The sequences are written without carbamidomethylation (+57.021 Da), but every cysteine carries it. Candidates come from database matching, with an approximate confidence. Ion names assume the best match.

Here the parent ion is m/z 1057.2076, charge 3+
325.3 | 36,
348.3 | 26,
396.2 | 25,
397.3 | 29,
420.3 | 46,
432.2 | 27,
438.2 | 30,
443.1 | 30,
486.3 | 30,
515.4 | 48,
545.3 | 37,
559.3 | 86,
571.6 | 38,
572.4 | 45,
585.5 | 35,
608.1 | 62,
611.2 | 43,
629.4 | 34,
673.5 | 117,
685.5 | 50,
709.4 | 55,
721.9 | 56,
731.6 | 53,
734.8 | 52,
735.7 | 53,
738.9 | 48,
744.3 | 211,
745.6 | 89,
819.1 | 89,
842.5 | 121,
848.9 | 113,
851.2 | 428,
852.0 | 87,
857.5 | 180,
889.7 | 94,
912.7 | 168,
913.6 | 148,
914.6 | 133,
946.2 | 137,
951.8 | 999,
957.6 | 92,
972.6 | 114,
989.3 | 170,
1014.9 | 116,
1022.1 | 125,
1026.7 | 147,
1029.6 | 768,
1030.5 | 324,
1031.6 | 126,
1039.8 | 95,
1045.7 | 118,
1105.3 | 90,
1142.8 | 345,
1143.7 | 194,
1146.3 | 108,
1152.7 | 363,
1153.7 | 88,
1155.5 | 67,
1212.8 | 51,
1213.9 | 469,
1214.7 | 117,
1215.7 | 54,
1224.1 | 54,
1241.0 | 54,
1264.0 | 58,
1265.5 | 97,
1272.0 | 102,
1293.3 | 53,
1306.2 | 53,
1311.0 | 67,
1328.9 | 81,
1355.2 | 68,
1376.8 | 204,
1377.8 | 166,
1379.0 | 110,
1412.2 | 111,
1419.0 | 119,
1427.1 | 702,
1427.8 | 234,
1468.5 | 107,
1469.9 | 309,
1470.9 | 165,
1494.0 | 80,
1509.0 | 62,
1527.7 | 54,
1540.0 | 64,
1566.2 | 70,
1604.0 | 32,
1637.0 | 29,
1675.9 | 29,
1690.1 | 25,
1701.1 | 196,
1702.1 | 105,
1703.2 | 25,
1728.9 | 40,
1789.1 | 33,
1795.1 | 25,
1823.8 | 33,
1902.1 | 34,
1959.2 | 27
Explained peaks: 348.3 [y2], 572.4 [y4], 673.5 [y5], 744.3 [y6], 857.5 [y7], 972.6 [y8], 1029.6 [y9], 515.4 [y9^2+], 1142.8 [y10], 1376.8 [y12], 745.6 [y13^2+], 1604.0 [y14], 1701.1 [y15], 851.2 [y15^2+], 957.6 [y17^2+], 1146.3 [y20^2+], 1272.0 [y22^2+], 1328.9 [y23^2+], 1427.1 [y25^2+], 951.8 [y25^3+], 1026.7 [b9], 1469.9 [b13], 735.7 [b13^2+], 1014.9 [b18^2+], 1412.2 [b26^2+], 397.3 [b4-H2O], 1213.9 [y11 or b22^2+], 1030.5 [y9 13C], 1143.7 [y10 13C], 1377.8 [y12 13C], 1470.9 [b13 13C], 1702.1 [y15 13C]
Rank 1: GFIPVNDK[Label:13C(6)15N(2)]FETNVPNIYAIGDIATSHYR[Label:13C(6)15N(4)] - 99%
Precursor error: +0.3 ppm | Intensity explained: 58% | Bonds covered: 18 of 27 | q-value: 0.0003 | Protein: Coenzyme A disulfide reductase (cdr, A6QFI1) | Measured neutral mass: 3168.601 Da

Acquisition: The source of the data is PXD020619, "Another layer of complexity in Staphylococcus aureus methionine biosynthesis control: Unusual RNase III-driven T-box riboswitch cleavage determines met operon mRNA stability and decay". The specimen is from Staphylococcus aureus subsp. aureus str. Newman. Digestion enzyme: trypsin. The fragment scans are low resolution (about ±0.5 m/z).